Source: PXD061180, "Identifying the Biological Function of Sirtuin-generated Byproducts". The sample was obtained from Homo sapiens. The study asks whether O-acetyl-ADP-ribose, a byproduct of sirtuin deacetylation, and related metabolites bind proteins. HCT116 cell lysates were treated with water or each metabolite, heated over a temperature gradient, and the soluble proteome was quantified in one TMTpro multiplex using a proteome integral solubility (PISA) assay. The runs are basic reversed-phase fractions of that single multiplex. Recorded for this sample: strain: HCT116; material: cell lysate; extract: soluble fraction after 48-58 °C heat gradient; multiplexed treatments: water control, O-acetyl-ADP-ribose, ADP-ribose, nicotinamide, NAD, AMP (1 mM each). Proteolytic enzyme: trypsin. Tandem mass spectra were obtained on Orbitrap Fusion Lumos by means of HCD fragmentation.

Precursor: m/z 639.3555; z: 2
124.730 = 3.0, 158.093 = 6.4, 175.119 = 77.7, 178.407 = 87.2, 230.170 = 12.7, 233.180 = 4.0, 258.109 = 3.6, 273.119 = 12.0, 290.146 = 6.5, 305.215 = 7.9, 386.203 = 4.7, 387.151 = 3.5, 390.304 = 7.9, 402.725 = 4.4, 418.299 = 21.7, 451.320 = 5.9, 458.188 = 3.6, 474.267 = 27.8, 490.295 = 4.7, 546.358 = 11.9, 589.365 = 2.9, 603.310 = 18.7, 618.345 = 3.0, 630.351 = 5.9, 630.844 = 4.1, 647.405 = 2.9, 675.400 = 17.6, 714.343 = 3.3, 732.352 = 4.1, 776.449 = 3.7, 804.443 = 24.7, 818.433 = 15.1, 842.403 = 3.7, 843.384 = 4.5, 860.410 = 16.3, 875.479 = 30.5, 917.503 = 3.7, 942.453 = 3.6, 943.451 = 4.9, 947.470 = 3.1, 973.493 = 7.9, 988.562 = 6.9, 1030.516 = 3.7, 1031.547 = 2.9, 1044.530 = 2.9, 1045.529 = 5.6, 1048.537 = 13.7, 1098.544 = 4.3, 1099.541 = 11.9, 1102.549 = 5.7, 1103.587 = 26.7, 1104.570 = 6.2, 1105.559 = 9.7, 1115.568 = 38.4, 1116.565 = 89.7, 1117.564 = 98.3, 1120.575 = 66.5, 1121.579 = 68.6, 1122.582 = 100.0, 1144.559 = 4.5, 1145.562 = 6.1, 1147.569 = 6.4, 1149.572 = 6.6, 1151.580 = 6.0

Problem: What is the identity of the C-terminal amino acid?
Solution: It is arginine (R).

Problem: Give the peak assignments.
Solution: y1+ 175.12 | y2+ 290.15 | y4+ 474.27 | y5+ 603.31 | y6+ 732.35 | y7+ 860.41 | b1+ 418.30 | b2+ 546.36 | b3+ 675.40 | b4+ 804.44 | b5+ 875.48 | b6+ 988.56 | b7+ 1103.59 | y1-NH3+ 158.09 | y2-NH3+ 273.12 | y3-NH3+ 386.20 | y6-H2O+ 714.34 | y7-H2O+ 842.40 | y7-NH3+ 843.38 | a1+ 390.30 | a3+ 647.41 | a4+ 776.45 | precursor-H2O++ 630.35 | precursor-NH3++ 630.84 | internal-QEE 387.15 | internal-QEEA 458.19 | intact tag 305.22

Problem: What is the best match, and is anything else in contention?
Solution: [TMTpro]-LQEEAIDR (99%)

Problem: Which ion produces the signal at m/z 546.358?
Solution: Assignment for m/z 546.358: b2+, i.e. the first 2 residues (LQ), charge 1+.

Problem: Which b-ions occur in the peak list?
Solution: b1, b2, b3, b4, b5, b6 and b7.

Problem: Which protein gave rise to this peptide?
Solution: Sorting nexin-12 (SNX12, Q9UMY4), residues 146 to 153.

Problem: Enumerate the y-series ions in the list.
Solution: y1, y2, y4, y5, y6 and y7.